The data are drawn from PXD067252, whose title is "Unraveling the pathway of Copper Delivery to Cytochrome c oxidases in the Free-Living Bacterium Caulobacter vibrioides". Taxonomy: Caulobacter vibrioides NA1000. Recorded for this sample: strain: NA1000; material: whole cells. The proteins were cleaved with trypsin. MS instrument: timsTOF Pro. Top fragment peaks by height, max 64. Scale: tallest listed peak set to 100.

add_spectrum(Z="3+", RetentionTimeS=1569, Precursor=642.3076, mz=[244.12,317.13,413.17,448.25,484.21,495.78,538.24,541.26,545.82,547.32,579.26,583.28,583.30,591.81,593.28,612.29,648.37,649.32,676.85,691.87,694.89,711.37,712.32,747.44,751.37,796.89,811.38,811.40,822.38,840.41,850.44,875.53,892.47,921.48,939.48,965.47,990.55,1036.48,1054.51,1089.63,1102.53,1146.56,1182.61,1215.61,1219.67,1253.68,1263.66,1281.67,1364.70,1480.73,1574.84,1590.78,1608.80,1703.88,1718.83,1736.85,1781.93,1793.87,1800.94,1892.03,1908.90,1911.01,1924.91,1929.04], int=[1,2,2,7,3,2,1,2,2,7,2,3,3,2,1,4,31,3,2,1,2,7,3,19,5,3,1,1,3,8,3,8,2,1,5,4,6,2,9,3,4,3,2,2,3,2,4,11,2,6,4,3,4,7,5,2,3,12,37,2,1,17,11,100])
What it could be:
1. MGQQGAHIHDVTFDNVR (confidence 90%)
Mods: none
Formula: C81H125N27O26S
Precursor mass error: -0.0 ppm
Explained intensity: 16%
Bonds covered: 10 of 16
Protein match: Acyl-CoA dehydrogenase, short-chain specific (CCNA_00436, A0A0H3C4N6)
Position in protein: 202-218
Precursor neutral mass: 1923.901 Da
Residues the ladder does not order: G5-A6, T12-R17
Marked peaks:
ion	m/z
y6	751.37
y7	850.44
y8	965.47
y9	1102.53
y10	1215.61
y11++	676.85
y13	1480.73
y14	1608.80
y15	1736.85
y16	1793.87
b3	317.13
b10++	538.24
y14-H2O	1590.78
y15-H2O	1718.83
b11-NH3++	579.26
precursor	1924.91